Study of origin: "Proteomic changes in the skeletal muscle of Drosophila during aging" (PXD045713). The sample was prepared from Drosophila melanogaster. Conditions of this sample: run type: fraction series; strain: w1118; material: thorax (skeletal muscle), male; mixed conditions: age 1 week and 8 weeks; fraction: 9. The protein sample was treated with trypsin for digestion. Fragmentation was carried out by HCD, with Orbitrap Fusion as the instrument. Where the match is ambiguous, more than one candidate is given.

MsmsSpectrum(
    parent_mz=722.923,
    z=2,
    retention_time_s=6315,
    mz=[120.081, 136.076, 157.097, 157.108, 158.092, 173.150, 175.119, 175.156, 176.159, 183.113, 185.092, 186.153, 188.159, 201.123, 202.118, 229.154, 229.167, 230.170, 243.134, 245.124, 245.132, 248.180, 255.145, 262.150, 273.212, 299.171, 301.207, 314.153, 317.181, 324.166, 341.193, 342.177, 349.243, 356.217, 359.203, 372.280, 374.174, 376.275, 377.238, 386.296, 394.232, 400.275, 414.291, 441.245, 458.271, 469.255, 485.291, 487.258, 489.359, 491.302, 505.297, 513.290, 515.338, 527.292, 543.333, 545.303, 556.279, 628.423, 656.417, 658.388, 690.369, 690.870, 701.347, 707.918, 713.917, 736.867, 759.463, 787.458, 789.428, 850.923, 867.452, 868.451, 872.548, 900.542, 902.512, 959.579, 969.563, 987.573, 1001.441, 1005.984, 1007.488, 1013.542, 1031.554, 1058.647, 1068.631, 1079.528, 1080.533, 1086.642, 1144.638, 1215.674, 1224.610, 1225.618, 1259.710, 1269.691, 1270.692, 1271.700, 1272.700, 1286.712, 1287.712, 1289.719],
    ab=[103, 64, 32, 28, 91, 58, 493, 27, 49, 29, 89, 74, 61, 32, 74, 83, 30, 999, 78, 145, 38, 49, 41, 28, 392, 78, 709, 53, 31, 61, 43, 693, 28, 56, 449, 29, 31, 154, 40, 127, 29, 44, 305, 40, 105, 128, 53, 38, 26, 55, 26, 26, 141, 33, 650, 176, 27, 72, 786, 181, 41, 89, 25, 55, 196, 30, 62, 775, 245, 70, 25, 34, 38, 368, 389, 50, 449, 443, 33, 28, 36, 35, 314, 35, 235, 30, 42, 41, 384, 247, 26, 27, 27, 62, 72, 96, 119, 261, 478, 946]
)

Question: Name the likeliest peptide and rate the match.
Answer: [+229.1629]-ALELMLSVPSR
ID confidence: 99%

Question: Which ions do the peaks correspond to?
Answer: 157.097 internal PS-CO; 157.108 y1-H2O; 158.092 y1-NH3; 175.119 y1; 183.113 internal LS-H2O; 185.092 internal PS; 201.123 internal LS; 230.170 whole tag; 243.134 internal LE; 245.124 y2-NH3; 245.132 internal LM; 262.150 y2; 273.212 a1; 301.207 b1; 341.193 y3-H2O; 342.177 y3-NH3; 356.217 internal LEL; 359.203 y3; 374.174 internal ELM; 386.296 a2; 414.291 b2; 441.245 y4-NH3; 458.271 y4; 487.258 internal LELM; 515.338 a3; 527.292 y5-H2O; 543.333 b3; 545.303 y5; 628.423 a4; 656.417 b4; 658.388 y6; 713.917 precursor-H2O 2+; 759.463 a5; 787.458 b5; 789.428 y7; 872.548 a6; 900.542 b6; 902.512 y8; 959.579 a7; 969.563 b7-H2O; 987.573 b7; 1013.542 y9-H2O; 1031.554 y9; 1058.647 a8; 1068.631 b8-H2O; 1086.642 b8; 1144.638 y10

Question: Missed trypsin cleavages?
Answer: Zero missed sites.

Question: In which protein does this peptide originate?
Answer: Protein Obscurin (Obsc, A8DYP0), residues 250 to 260.

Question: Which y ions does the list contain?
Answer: y1, y2, y3, y4, y5, y6, y7, y8, y9 and y10.